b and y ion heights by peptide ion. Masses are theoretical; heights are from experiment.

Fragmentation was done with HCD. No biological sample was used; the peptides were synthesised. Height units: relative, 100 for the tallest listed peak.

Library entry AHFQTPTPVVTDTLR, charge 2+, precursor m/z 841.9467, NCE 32
175.119 5 y1
209.103 82 b2
288.203 1 y2
356.172 44 b3
389.251 15 y3
484.230 16 b4
504.278 1 y4
585.278 18 b5
600.335 1 y11²⁺
605.325 5 y5
704.394 4 y6
783.378 1 b7
803.462 1 y7
806.428 9 y14²⁺
900.515 16 y8
1001.563 4 y9
1078.568 1 b10
1098.615 100 y10
1199.663 34 y11
1327.722 16 y12
1474.790 30 y13

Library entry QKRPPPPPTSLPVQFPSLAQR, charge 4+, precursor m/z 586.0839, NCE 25
175.119 3 y1
303.178 1 y2
336.195 63 y6²⁺
374.215 6 y3
400.568 2 b11³⁺
401.240 2 b7²⁺
409.730 17 y7²⁺
432.919 19 b12³⁺
465.942 5 b13³⁺
473.759 2 y8²⁺
487.299 5 y4
508.628 8 b14³⁺
523.293 1 y9²⁺
543.806 8 b10²⁺
557.651 4 b15³⁺
571.819 4 y10²⁺
574.331 14 y5
600.348 74 b11²⁺
648.875 4 b12²⁺
671.383 100 y6
698.409 43 b13²⁺
722.401 1 y13²⁺
762.438 54 b14²⁺
818.452 27 y7
819.454 11 y15²⁺
835.972 18 b15²⁺
946.510 7 y8
1199.690 3 b11

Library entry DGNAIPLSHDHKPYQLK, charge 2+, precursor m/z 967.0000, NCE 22
287.099 11 b3
358.136 53 b4
471.220 33 b5
648.372 41 y5
681.357 4 b7
731.894 100 y12²⁺
776.466 7 y6
788.436 8 y13²⁺
823.954 6 y14²⁺
837.405 11 b15²⁺
893.947 35 b16²⁺
909.487 56 y16²⁺
913.525 46 y7
1020.474 35 b10
1028.552 6 y8
1157.533 6 b11
1165.611 7 y9
1252.643 6 y10
1285.628 23 b12
1462.780 59 y12

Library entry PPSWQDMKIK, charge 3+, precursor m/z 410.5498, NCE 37
147.113 100 y1
195.113 21 b2
260.170 11 y4²⁺
260.197 75 y2
282.145 40 b3
388.292 62 y3
468.224 24 b4
519.332 42 y4
634.359 35 y5
711.310 32 b6
762.418 16 y6
948.497 7 y7
1035.529 16 y8

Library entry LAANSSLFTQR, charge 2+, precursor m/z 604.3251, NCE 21
175.119 13 y1
185.128 100 b2
256.166 44 b3
303.178 16 y2
370.208 33 b4
404.225 59 y3
419.725 2 y7²⁺
457.241 22 b5
476.746 8 y8²⁺
512.265 92 y9²⁺
544.273 12 b6
547.783 27 y10²⁺
551.294 84 y4
657.357 14 b7
664.378 46 y5
751.410 78 y6
804.425 9 b8
838.442 75 y7
905.473 3 b9
952.485 66 y8
1023.522 88 y9
1033.531 3 b10
1094.559 15 y10

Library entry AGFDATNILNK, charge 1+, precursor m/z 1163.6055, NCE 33
147.113 11 y1
261.156 47 y2
276.134 10 b3
374.240 36 y3
391.161 58 b4
462.198 31 b5
487.324 38 y4
563.246 28 b6
601.367 47 y5
677.289 64 b7
702.414 21 y6
790.373 100 b8
903.457 12 b9

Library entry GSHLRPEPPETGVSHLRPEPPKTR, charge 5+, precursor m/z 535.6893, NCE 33
145.061 5 b2
175.119 12 y1
276.156 15 b5²⁺
282.120 17 b3
299.687 44 y5²⁺
389.204 29 b7²⁺
395.204 12 b4
401.204 2 b11³⁺
404.262 7 y3
410.907 25 y10³⁺
412.735 2 y7²⁺
420.211 4 b12³⁺
437.730 42 b8²⁺
439.918 32 y11³⁺
472.941 5 y12³⁺
486.257 10 b9²⁺
490.785 6 y8²⁺
491.948 10 y13³⁺
501.314 31 y4
525.630 14 y14³⁺
547.327 36 y9²⁺
550.778 19 b10²⁺
568.644 4 y15³⁺
598.367 30 y5
600.995 26 y16³⁺
615.857 45 y10²⁺
617.659 3 b17³⁺
629.812 36 b12²⁺
633.346 77 y17³⁺
659.373 100 y11²⁺
679.347 4 b13²⁺
693.024 11 b19³⁺
708.907 9 y12²⁺
737.418 25 y13²⁺
777.400 24 b7
787.942 25 y14²⁺
824.462 6 y7
852.463 12 y15²⁺
900.989 9 y16²⁺

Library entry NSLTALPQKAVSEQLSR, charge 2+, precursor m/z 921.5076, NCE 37
175.119 4 y1
202.082 14 b2
262.151 2 y2
315.166 14 b3
375.235 2 y3
416.214 8 b4
487.251 6 b5
503.294 7 y4
509.288 1 y9²⁺
573.317 1 y10²⁺
600.335 2 b6
621.844 8 y11²⁺
632.336 2 y5
678.386 1 y12²⁺
719.368 9 y6
764.428 1 y14²⁺
818.437 8 y7
889.474 17 y8
953.541 1 b9
1017.569 12 y9
1145.627 5 y10
1242.680 100 y11
1355.764 10 y12
1426.801 9 y13
1527.849 7 y14
1640.933 1 y15

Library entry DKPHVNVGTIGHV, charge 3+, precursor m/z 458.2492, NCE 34
118.086 10 y1
213.129 2 y4²⁺
239.624 24 b4²⁺
244.129 15 b2
255.145 90 y2
263.653 4 y5²⁺
289.158 14 b5²⁺
312.167 100 y3
346.180 83 b6²⁺
395.714 7 b7²⁺
424.225 10 b8²⁺
425.251 38 y4
474.749 14 b9²⁺
478.241 88 b4
516.783 34 y10²⁺
526.298 30 y5
531.291 4 b10²⁺
559.801 4 b11²⁺
565.309 83 y11²⁺
577.309 19 b5
583.320 88 y6
682.388 19 y7
691.352 20 b6
790.421 4 b7
796.431 22 y8
895.500 15 y9
948.490 9 b9
1032.558 3 y10
1118.595 1 b11

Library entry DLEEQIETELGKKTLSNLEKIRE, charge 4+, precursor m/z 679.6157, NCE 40
148.060 69 y1
229.118 100 b2
304.162 13 y2
358.161 18 b3
417.246 12 y3
451.259 4 y7²⁺
543.661 6 y14³⁺
545.341 25 y4
551.317 6 y9²⁺
620.358 13 y16³⁺
663.372 5 y17³⁺
665.888 15 y11²⁺
674.383 23 y5
758.446 28 y13²⁺
787.467 14 y6
814.988 20 y14²⁺
879.510 10 y15²⁺
901.510 12 y7
930.033 29 y16²⁺
988.542 20 y8
994.555 19 y17²⁺
1051.097 13 y18²⁺
1101.626 12 y9
1202.674 18 y10
1330.769 8 y11

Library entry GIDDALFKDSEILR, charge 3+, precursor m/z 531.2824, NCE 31
171.113 14 b2
175.119 6 y1
286.140 3 b3
288.203 4 y2
401.167 1 b4
401.287 5 y3
430.745 6 y7²⁺
472.204 1 b5
504.280 13 y8²⁺
530.330 3 y4
560.822 10 y9²⁺
596.340 18 y10²⁺
617.362 10 y5
653.854 16 y11²⁺
711.367 100 y12²⁺
732.389 23 y6
860.484 17 y7
1007.552 17 y8
1120.636 2 y9

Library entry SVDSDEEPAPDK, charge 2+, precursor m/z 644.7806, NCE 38
147.113 16 y1
187.108 34 b2
262.140 11 y2
302.135 12 b3
328.666 4 y6²⁺
359.193 100 y3
430.230 12 y4
527.282 60 y5
656.325 9 y6
785.368 10 y7
900.395 7 y8
987.427 12 y9
1102.453 26 y10